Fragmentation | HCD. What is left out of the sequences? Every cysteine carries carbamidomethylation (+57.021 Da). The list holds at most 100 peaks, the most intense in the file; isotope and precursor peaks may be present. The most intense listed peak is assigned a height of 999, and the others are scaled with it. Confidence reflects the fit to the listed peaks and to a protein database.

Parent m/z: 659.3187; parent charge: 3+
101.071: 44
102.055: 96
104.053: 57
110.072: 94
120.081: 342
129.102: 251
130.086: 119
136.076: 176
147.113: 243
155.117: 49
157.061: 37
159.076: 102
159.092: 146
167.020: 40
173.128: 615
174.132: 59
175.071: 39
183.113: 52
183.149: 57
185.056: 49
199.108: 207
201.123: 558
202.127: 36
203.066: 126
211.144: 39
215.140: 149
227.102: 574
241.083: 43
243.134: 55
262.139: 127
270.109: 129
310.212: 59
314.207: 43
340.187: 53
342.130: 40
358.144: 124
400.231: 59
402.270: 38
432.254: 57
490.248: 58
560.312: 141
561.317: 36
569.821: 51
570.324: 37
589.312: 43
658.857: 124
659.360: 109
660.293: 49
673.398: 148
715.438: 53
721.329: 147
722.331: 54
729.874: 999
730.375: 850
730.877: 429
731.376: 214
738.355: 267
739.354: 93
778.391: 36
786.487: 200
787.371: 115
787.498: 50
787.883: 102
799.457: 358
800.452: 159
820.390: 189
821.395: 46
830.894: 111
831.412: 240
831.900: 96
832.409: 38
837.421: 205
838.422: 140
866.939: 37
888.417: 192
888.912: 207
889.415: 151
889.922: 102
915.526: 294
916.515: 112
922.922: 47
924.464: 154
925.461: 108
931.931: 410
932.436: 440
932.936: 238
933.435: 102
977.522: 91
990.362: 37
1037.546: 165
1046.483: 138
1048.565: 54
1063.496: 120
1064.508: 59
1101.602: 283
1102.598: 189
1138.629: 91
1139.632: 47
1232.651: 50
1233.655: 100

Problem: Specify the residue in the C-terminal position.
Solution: Residue: lysine (K).

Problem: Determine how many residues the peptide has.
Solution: 16 residues long.

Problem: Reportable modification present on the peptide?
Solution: No.

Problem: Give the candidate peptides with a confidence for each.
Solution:
- LSDSDPEMWELLQREK | 99%

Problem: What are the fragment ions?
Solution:
101.071 immonium Q
102.055 immonium E
104.053 immonium M
129.102 y1-H2O
130.086 y1-NH3
147.113 y1
159.092 immonium W
173.128 a2
174.132 a2 13C
175.071 internal SD-CO
183.113 b2-H2O
185.056 internal SD-H2O
199.108 internal PE-CO
201.123 b2
202.127 b2 13C
203.066 internal SD
215.140 internal EL-CO
227.102 internal PE
243.134 internal EL
342.130 internal DPE
358.144 internal PEM
432.254 y3
560.312 y4
561.317 y4 13C
673.398 y5
729.874 y11 2+
730.375 y11 2+ 13C
730.877 y11 2+ 13C2
731.376 y11 2+ 13C3
778.391 y12-H2O 2+
786.487 y6
787.498 y6 13C
830.894 y13 2+
888.417 y14 2+
888.912 y14 2+ 13C
889.415 y14 2+ 13C2
889.922 y14 2+ 13C3
915.526 y7
922.922 y15-H2O 2+
931.931 y15 2+
932.436 y15 2+ 13C
932.936 y15 2+ 13C2
933.435 y15 2+ 13C3
1101.602 y8
1102.598 y8 13C
1232.651 y9

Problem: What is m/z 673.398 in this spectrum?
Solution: m/z 673.398 corresponds to y5, i.e. the last 5 residues (LQREK), charge 1+.

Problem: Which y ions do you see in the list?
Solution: y1, y3, y4, y5, y6, y7, y8, y9, y11, y13, y14 and y15.

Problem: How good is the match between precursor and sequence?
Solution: The calculated m/z equals 659.3192; accordingly, the error equals -0.7 ppm.